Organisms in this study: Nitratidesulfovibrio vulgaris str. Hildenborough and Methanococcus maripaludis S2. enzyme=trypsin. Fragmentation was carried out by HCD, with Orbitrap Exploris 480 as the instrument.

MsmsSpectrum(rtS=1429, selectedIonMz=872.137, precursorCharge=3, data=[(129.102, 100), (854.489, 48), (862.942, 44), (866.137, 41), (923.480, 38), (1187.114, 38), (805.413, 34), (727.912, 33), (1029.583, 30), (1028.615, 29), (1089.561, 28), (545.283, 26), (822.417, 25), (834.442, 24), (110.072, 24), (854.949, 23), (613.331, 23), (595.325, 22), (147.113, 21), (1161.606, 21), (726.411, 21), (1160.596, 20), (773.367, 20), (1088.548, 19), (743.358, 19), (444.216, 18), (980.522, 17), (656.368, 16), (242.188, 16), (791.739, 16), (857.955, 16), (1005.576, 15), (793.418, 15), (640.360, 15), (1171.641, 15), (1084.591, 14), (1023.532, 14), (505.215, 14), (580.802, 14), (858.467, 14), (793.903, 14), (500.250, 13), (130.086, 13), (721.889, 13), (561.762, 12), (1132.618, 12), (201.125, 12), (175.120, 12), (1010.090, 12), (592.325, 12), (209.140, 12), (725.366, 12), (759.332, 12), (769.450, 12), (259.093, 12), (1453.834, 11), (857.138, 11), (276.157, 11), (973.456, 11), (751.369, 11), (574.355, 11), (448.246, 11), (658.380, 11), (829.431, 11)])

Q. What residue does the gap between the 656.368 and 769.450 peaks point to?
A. Peak-to-peak difference 113.082; matches leucine or isoleucine (L/I), residue mass 113.084.

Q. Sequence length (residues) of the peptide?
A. 25 residues in total.

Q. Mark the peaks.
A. {"147.113": "y(1)", "276.157": "y(2)", "448.246": "y(4)", "1028.615": "y(10)", "640.360": "y(12)²⁺", "805.413": "y(16)²⁺", "854.949": "y(17)²⁺", "923.480": "y(18)²⁺", "1187.114": "y(23)²⁺", "791.739": "y(23)³⁺", "834.442": "y(24)³⁺", "242.188": "b(2)", "656.368": "b(6)", "769.450": "b(7)", "1005.576": "b(9)", "725.366": "b(14)²⁺", "793.903": "b(15)²⁺", "822.417": "b(16)²⁺", "129.102": "y(1)-H2O", "130.086": "y(1)-NH3", "854.489": "y(8)-H2O", "862.942": "b(17)-H2O²⁺", "1161.606": "b(23)-NH3²⁺", "866.137": "precursor-H2O³⁺", "259.093": "int EE", "110.072": "imm H"}

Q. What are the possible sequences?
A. LKGEEVIHVGGTDNHGVPITLTAEK
How sure: almost certain, 99%
Competing matches: none